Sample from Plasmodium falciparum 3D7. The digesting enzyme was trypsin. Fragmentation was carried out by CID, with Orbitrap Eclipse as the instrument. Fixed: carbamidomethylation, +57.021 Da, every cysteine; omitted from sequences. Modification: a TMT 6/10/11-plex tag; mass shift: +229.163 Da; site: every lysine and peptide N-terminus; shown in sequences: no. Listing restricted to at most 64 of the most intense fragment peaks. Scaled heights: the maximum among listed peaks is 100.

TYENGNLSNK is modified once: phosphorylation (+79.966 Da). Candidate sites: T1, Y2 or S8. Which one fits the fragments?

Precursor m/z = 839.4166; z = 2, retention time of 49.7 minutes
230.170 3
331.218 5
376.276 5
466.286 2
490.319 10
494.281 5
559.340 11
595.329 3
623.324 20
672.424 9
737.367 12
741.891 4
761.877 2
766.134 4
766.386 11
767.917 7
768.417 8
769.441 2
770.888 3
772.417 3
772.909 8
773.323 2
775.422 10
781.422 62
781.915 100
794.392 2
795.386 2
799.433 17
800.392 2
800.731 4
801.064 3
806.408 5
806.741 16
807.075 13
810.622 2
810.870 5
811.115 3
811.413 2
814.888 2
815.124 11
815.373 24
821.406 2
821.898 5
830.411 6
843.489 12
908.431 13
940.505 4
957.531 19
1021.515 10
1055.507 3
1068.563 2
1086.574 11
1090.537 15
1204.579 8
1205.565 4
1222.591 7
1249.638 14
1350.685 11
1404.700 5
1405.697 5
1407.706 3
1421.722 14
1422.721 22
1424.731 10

The modification must be on S8, not on Y2, to fit b_3 at 623.324, b_4 at 737.367 and b_6 at 908.431. Evidence: b_3 at 623.324, b_4 at 737.367 and b_6 at 908.431. Fits S8. Does not fit T1. The residue carrying it is S8: TYENGNLS[+79.9663]NK.

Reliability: 99%
Fragment ions: 376.28 (y_1); 490.32 (y_2); 1055.51 (y_7); 331.22 (b_1); 494.28 (b_2); 623.32 (b_3); 737.37 (b_4); 794.39 (b_5); 908.43 (b_6); 1021.52 (b_7); 559.34 (y_3-H3PO4); 672.42 (y_4-H3PO4); 843.49 (y_6-H3PO4); 957.53 (y_7-H3PO4); 1086.57 (y_8-H3PO4); 1249.64 (y_9-H3PO4); 1090.54 (b_8-H3PO4); 1204.58 (b_9-H3PO4); 466.29 (a_2); 595.33 (a_3); 830.41 (prec-H2O^2); 230.17 (whole tag)